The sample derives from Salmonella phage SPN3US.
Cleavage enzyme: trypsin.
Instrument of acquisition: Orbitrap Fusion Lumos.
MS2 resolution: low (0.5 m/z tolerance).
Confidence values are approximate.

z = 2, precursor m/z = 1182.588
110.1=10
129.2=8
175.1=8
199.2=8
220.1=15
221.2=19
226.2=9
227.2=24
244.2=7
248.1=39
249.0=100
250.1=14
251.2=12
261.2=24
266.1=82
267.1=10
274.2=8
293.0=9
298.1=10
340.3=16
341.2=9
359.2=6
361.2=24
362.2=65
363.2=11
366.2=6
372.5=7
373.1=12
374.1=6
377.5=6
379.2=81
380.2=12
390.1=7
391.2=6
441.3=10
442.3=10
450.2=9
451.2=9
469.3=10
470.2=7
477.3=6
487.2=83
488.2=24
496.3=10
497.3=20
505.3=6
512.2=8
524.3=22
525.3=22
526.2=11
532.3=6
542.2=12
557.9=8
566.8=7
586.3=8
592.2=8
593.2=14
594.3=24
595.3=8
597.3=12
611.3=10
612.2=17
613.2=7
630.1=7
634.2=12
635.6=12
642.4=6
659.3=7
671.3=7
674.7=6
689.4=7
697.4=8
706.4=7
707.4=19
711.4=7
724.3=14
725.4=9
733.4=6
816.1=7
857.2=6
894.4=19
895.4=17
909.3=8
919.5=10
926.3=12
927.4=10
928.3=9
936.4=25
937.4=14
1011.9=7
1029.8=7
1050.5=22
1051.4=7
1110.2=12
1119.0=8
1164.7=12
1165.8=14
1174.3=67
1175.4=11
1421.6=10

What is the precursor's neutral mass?
From (m/z − 1.00728) × 2 we get 2363.161 Da.

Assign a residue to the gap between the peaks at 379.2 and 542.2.
Subtraction gives 163.0, which matches the residue mass of tyrosine (Y) (163.1).

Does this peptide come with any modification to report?
No, none to report.

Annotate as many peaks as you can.
249.0 is b2-NH3, 487.2 is y4, 266.1 is b2, 379.2 is b3, 362.2 is b3-NH3, 248.1 is b2-H2O, 261.2 is y2, 488.2 is y4+i, 361.2 is b3-H2O, 1050.5 is y8, 525.3 is b4-NH3, 524.3 is b4-H2O, 894.4 is y7, 612.2 is b5-NH3, 724.3 is b6-H2O, 926.3 is b8-H2O, 542.2 is b4, 373.1 is y3-NH3, 380.2 is b3+i, 634.2 is y5, 363.2 is b3-NH3+i, 110.1 is imm(H), 611.3 is b5-H2O, 390.1 is y3, 1051.4 is y8+i, 244.2 is y2-NH3, 613.2 is b5-NH3+i

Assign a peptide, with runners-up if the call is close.
QHLYSISDEQLRPYFPENK, probability 0.99